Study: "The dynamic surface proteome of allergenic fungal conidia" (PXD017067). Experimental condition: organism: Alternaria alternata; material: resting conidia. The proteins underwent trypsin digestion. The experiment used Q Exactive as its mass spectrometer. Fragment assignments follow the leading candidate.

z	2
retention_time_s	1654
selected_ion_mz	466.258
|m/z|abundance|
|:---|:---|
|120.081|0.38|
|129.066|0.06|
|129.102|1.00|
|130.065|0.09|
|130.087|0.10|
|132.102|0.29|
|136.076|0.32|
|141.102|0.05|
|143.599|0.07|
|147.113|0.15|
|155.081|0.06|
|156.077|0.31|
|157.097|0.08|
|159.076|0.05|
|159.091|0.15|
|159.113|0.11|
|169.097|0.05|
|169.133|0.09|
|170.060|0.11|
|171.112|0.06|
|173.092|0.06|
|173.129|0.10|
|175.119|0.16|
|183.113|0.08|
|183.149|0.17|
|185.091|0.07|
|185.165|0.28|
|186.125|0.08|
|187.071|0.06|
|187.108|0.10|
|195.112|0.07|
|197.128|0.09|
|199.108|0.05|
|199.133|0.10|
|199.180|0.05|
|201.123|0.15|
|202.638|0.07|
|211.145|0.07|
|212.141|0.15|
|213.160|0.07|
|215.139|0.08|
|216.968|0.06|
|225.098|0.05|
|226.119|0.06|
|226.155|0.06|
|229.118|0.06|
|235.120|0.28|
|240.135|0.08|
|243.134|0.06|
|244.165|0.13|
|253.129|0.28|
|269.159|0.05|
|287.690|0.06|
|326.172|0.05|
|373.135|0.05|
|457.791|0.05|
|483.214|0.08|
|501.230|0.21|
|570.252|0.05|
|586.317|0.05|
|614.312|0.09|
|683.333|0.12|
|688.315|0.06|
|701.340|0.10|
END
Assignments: {"132.102": "y1", "501.230": "b5", "683.333": "b7-H2O", "701.340": "b7", "614.312": "b6", "186.125": "b2", "483.214": "b5-H2O", "213.160": "y2-H2O", "185.091": "b4-NH3 2+", "586.317": "a6", "169.097": "b2-NH3"}
Peptide candidates:
1. KGEADISVL	85%
2. something else	15%
Modifications: none
Theoretical neutral mass: 930.5022 Da
Intensity explained: 15%
Cleavages seen: 5 of 8
Neutral mass: 930.501 Da
Peptide ends: one end was not made by the enzyme
Stretches of unproven order: K1-G2, E3-D5